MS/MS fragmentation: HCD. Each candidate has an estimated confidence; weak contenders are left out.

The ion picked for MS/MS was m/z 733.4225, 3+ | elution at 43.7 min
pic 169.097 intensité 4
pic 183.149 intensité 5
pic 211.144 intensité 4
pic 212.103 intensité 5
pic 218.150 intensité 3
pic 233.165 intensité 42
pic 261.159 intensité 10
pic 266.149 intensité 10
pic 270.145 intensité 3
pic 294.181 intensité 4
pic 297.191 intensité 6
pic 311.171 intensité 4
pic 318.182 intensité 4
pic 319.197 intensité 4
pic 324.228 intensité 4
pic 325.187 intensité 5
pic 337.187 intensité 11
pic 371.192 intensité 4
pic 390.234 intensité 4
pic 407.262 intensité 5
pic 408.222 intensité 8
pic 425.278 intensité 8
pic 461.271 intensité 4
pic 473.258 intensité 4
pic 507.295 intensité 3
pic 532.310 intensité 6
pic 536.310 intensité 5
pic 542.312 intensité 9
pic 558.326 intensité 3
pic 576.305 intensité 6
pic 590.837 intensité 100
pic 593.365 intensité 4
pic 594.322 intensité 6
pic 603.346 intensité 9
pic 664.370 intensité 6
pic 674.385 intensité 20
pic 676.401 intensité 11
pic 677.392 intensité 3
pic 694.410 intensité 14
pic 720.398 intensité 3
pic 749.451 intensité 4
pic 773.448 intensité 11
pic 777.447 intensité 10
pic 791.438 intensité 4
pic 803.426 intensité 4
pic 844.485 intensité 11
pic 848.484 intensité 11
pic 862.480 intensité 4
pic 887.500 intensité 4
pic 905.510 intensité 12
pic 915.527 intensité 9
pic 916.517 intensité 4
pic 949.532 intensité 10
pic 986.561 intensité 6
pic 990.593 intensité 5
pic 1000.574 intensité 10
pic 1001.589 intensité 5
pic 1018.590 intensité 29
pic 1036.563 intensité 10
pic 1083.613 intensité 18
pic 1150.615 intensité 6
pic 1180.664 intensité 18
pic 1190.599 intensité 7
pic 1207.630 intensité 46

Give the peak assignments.
218.150 is y2, 319.197 is y3, 390.234 is y4, 461.271 is y5, 532.310 is y6, 603.346 is y7, 674.385 is y8, 773.448 is y9, 844.485 is y10, 915.527 is y11, 986.561 is y12, 1083.613 is y13, 542.312 is y13++, 1180.664 is y14, 590.837 is y14++, 887.500 is y21++, 211.144 is b2, 324.228 is b3, 425.278 is b4, 593.365 is b6, 694.410 is b7, 848.484 is b9, 905.510 is b10, 1018.590 is b11, 407.262 is b4-H2O, 676.401 is b7-H2O, 1000.574 is b11-H2O, 183.149 is a2, 990.593 is a11, 169.097 is int PA, 212.103 is int PGG, 266.149 is int PPA, 270.145 is int TPA, 311.171 is int PAAA, 325.187 is int PGGL, 337.187 is int PPAA, 371.192 is int TPAT, 408.222 is int PPAAA, 507.295 is int PPAAAV

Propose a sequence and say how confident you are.
PLLTPATPGGLPPAAAVAAAAATAK (prob. 0.99)

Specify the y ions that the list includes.
y2, y3, y4, y5, y6, y7, y8, y9, y10, y11, y12, y13, y14 and y21.